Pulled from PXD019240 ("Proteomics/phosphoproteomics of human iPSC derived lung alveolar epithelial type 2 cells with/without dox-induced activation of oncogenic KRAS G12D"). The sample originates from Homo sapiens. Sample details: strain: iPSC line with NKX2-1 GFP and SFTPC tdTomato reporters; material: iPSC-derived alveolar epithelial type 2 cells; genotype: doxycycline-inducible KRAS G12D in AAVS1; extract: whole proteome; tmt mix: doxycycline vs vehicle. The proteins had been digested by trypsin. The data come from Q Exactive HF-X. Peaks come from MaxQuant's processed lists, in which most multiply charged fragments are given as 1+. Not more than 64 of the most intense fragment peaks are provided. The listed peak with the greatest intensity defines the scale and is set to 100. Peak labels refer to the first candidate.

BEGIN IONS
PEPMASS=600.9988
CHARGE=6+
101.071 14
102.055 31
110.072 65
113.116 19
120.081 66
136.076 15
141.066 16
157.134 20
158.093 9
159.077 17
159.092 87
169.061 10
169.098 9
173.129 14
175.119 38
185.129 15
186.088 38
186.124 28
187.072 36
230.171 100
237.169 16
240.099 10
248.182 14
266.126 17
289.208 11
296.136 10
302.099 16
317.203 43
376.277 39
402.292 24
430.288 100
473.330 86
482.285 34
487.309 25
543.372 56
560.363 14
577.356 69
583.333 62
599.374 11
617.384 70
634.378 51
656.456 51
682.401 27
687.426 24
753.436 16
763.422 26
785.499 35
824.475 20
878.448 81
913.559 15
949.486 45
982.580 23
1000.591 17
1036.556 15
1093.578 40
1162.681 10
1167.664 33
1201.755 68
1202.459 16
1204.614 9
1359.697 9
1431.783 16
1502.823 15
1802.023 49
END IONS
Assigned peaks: 175.119 is y(1); 482.285 is y(4); 583.333 is y(5); 682.401 is y(6); 753.436 is y(7); 824.475 is y(8); 1036.556 is y(10); 1093.578 is y(11); 317.203 is b(1); 430.288 is b(2); 577.356 is b(3); 634.378 is b(4); 763.422 is b(5); 878.448 is b(6); 949.486 is b(7); 158.093 is y(1)-NH3; 1204.614 is y(12)-NH3; 289.208 is a(1); 402.292 is a(2); 141.066 is internal TG-H2O; 157.134 is internal AL-CO; 159.077 is internal TG; 169.061 is internal GE-H2O; 185.129 is internal AL; 186.088 is internal AN; 187.072 is internal GE; 266.126 is internal HQ; 296.136 is internal TGH; 302.099 is internal GED; 487.309 is internal EK[+229.1629]; 687.426 is internal SIEK[+229.1629]; 101.071 is Q immonium; 102.055 is E immonium; 110.072 is H immonium; 120.081 is F immonium; 230.171 is cleaved tag
Proposed sequence: [+229.1629]-SIFGEDALANVSIEK[+229.1629]PIHQGPDAAVTGHIR (prob. 99%)
Formula: C154[13C]8H260N42[15N]2O48 | Precursor mass error: +0.7 ppm | Intensity explained: 60% | Bond coverage: 15 of 29 | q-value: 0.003 | Organism: Homo sapiens | Residues whose order the peaks leave open: L8-Q19, P21-D22, G27-I29